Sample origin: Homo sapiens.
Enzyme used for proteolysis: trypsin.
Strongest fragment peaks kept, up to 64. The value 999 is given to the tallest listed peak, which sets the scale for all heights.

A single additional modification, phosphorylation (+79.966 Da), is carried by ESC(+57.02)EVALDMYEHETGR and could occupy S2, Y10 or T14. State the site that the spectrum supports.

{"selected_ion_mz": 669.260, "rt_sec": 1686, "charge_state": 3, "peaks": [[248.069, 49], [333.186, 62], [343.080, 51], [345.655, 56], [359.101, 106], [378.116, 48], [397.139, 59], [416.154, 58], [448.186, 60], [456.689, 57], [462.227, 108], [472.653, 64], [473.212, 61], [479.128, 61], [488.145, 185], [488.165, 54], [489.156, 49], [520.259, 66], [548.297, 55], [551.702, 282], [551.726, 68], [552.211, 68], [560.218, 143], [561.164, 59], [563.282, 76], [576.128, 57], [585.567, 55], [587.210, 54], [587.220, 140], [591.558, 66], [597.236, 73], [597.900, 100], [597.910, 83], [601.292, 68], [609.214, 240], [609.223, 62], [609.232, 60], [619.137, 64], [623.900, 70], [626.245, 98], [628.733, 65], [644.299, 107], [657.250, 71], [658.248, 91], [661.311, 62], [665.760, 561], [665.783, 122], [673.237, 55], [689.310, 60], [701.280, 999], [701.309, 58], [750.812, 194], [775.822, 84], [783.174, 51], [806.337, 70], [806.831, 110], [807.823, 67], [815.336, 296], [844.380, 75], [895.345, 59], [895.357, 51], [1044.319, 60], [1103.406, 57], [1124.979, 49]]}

y3 at 333.186 and y4 at 462.227 can be explained by Y10 but not by T14. The signal assigned to y10++ at 665.760, y11++ at 701.280 and y13++ at 815.336 is compatible with Y10 and not with S2. The modification is on Y10: ESC(+57.02)EVALDMY(+79.97)EHETGR.

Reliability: secure, 99%
Marked peaks:
333.186  y3
462.227  y4
551.702  y8++
609.214  y9++
665.760  y10++
701.280  y11++
750.812  y12++
815.336  y13++
895.345  y14++
597.236  y14+++
626.245  y15+++
657.250  y10-NH3++
806.337  y13-H2O++
359.101  b3-H2O
488.145  b4-H2O
587.210  b5-H2O
658.248  b6-H2O
248.069  int SC(+57.02)
806.831  y13-H2O++ 13C